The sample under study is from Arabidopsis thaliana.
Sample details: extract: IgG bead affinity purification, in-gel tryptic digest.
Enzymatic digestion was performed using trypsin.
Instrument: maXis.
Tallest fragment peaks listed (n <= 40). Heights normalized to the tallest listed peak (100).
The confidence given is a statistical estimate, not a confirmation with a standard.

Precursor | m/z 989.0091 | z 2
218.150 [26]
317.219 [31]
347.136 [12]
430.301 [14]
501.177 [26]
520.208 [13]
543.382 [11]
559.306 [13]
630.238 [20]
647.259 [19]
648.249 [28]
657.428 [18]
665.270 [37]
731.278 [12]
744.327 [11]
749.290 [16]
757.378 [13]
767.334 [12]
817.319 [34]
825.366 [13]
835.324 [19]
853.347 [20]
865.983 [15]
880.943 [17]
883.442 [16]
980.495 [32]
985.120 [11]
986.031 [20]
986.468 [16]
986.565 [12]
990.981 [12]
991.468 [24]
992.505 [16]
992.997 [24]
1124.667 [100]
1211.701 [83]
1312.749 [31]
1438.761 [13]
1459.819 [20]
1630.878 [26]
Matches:
1. SC(cam)VGNFTSPQELNLIVAK	99%
Mods: carbamidomethylation on C2
Molecular formula: C86H141N23O28S
Calculated mass: 1976.0037 Da
Matched intensity: 61%
Bond coverage: 10 of 17
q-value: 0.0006
Interpreted peaks:
mz,ion
218.150,y2
317.219,y3
430.301,y4
543.382,y5
657.428,y6
1124.667,y10
1211.701,y11
1312.749,y12
1459.819,y13
1630.878,y15
347.136,b3
665.270,b6
853.347,b8
501.177,b5-17
647.259,b6-18
648.249,b6-17
749.290,b7-17
980.495,prec-17^2